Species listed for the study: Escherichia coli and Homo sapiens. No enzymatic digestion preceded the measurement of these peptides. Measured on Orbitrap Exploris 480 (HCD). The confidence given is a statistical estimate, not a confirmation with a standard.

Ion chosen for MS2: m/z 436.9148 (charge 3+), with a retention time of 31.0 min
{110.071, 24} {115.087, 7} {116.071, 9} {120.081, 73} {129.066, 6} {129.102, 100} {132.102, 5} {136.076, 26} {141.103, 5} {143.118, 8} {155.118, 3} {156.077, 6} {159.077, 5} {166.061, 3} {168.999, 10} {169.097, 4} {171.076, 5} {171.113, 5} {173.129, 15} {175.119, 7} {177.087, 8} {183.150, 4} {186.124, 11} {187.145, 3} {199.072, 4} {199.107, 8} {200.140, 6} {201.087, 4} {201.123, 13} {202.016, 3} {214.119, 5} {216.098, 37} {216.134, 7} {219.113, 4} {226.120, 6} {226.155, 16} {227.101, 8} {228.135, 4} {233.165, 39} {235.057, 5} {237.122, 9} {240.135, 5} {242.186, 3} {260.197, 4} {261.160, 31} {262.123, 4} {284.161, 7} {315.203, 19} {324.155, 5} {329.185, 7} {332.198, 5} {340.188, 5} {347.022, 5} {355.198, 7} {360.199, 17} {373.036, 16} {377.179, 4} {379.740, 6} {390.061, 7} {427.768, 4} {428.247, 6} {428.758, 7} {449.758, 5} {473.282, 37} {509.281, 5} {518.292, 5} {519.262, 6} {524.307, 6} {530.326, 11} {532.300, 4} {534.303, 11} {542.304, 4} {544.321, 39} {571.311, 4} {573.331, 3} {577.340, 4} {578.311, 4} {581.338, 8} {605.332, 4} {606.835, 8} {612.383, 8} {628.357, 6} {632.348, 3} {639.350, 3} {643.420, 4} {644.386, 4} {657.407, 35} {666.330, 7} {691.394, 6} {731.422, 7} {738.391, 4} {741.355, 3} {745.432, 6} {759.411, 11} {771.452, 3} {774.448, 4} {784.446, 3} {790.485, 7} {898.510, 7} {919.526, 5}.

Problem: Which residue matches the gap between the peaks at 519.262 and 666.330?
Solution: The residue matching the gap of 147.068 is phenylalanine (F), residue mass 147.068.

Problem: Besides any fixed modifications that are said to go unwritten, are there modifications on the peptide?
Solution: Modifications to report: none.

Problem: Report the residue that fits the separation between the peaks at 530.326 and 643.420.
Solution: The peaks are 113.094 apart, matching leucine or isoleucine (L/I) with residue mass 113.084.

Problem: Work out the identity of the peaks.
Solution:
* 315.203 = y3+ +PKA
* 530.326 = y5+ +SK
* 643.420 = y6+ +L
* 790.485 = y7+ +F
* 919.526 = y8+ +E
* 524.307 = y9++ +K
* 581.338 = y10++ +N
* 262.123 = b2+ +FN
* 519.262 = b4+ +KE
* 666.330 = b5+ +F
* 200.140 = y2-H2O+
* 201.123 = y2-NH3+
* 120.081 = F immonium

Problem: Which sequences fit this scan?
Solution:
#1 FNKEFLSKPKA [0.99]

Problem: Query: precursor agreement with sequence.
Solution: Referenced to the computed m/z of 436.9152, the error is -0.9 ppm.